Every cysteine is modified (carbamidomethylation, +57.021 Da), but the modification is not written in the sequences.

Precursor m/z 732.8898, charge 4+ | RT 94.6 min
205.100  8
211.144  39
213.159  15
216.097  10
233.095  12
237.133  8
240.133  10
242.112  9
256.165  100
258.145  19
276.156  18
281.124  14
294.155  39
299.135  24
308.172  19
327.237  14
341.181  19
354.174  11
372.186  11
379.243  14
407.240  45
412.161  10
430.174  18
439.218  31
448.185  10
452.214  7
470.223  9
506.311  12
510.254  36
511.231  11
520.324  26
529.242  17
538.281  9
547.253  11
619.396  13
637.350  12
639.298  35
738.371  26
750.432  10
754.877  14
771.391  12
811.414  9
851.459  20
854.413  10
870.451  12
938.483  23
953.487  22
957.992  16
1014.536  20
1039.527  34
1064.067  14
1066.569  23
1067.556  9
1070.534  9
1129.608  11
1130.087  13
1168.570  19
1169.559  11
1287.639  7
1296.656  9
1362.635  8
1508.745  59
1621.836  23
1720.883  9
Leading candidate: AALVGGTTMVIGHVLPDKETSLVEAYEK
Certainty: 99%
PTMs: none
Elemental formula: C130H214N32O42S
Matched intensity: 64%
Source protein: Amidohydrolase-related domain-containing protein (DPYSL5, A0ABI7XGR0)
Residues: 88-115
Protein's organism: Felis catus
Measured neutral mass: 2927.530 Da
Order not shown by the fragments: A1-L3, V4-M9, G12-H13, P16-D17, E27-K28
Annotated peaks: b3 at 256.165; y13 at 1508.745; VIGH internal at 407.240; LP internal at 211.144; GHV internal at 294.155; y4 at 510.254; y5 at 639.298; y9 at 1039.527; y3 at 439.218; y6 at 738.371; y8 at 938.483; y14 at 1621.836; y18^2 at 1014.536; y7 at 851.459; PDK internal at 341.181; y10 at 1168.570; IGH internal at 308.172; y2-18 at 258.145; y2 at 276.156; y17^2 at 957.992; LV internal at 213.159; y13^2 at 754.877; y19^2 at 1064.067; TM internal at 233.095; GGT internal at 216.097; y14^2 at 811.414; PDKE internal at 470.223; y15 at 1720.883; y11 at 1296.656; TM-28 internal at 205.100; HV internal at 237.133

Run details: The sample was taken from Felis catus. Conditions of this sample: material: brain tissue; health: healthy. Protease for the digest: trypsin. The peptide ions were fragmented by HCD; the mass spectrometer was Q Exactive HF.